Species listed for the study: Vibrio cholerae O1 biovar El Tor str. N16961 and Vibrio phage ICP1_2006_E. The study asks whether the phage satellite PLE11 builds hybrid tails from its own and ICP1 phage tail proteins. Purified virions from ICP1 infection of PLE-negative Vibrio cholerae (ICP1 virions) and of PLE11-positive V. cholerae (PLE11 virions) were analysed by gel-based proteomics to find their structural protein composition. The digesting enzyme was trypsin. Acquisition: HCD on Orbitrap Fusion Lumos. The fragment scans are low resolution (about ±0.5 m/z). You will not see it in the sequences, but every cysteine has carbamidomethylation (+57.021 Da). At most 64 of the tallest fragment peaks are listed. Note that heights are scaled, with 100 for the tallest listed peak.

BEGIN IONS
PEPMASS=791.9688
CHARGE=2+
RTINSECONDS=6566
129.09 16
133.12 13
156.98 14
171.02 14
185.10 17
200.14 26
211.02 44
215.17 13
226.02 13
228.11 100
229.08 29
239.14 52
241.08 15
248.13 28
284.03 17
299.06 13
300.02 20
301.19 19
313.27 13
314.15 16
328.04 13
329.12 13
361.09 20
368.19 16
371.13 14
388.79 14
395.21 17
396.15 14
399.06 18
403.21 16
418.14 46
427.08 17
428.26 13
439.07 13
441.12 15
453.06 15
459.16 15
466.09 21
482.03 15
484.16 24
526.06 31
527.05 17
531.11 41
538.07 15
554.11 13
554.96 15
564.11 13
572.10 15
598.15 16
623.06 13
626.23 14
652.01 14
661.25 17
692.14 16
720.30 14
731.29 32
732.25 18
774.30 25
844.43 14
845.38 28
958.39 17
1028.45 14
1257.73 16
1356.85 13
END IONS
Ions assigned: a2 (200.14); b2-NH3 (211.02); b2 (228.11); y2 (248.13); a3 (299.06); y3 (361.09); y4 (418.14); b4 (441.12); y5 (531.11); b5-NH3 (538.07); b5 (554.96); a6 (598.15); b6 (626.23); y7 (731.29); y7 isotope (732.25); y8 (844.43); y10 (1028.45)
Ranked matches:
- VQVNNAILAELGITK	secure, 99%
PTMs: none
Chemical formula: C70H123N19O22
Mass error: +8.9 ppm
Matched intensity: 37%
Backbone bonds with an ion: 10 of 14
Protein: Uncharacterized protein ORF70 (ORF70, F1D192)
Precursor neutral mass: 1581.923 Da
Order not shown by the fragments: V1-Q2, V3-N4, A9-E10, T14-K15